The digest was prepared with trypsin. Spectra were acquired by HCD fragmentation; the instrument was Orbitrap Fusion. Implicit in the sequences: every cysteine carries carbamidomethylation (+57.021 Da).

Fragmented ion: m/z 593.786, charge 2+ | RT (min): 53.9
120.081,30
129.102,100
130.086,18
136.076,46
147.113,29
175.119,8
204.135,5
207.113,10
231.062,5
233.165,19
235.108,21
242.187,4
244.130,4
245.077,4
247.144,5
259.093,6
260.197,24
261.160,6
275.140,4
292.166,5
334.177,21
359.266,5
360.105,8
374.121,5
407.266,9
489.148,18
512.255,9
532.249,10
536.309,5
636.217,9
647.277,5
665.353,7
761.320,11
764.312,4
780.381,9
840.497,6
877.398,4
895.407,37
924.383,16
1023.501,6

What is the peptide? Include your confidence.
YKDDEEFLK, firm

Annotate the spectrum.
147.11 [y(1)], 260.20 [y(2)], 407.27 [y(3)], 536.31 [y(4)], 665.35 [y(5)], 780.38 [y(6)], 895.41 [y(7)], 1023.50 [y(8)], 512.26 [y(8)++], 292.17 [b(2)], 129.10 [y(1)-H2O], 130.09 [y(1)-NH3], 242.19 [y(2)-H2O], 877.40 [y(7)-H2O], 275.14 [b(2)-NH3], 231.06 [int(DD)], 244.13 [int(KD)], 245.08 [int(DE)], 259.09 [int(EE)], 360.11 [int(DDE)], 374.12 [int(DEE)], 489.15 [int(DDEE)], 120.08 [immonium F], 136.08 [immonium Y]
Probably mixed in: LFYNDQNDR (2+, m/z 592.77): 175.12 [y(1)], 261.16 [b(2)], 532.25 [y(4)], 647.28 [y(5)], 761.32 [y(6)], 924.38 [y(7)]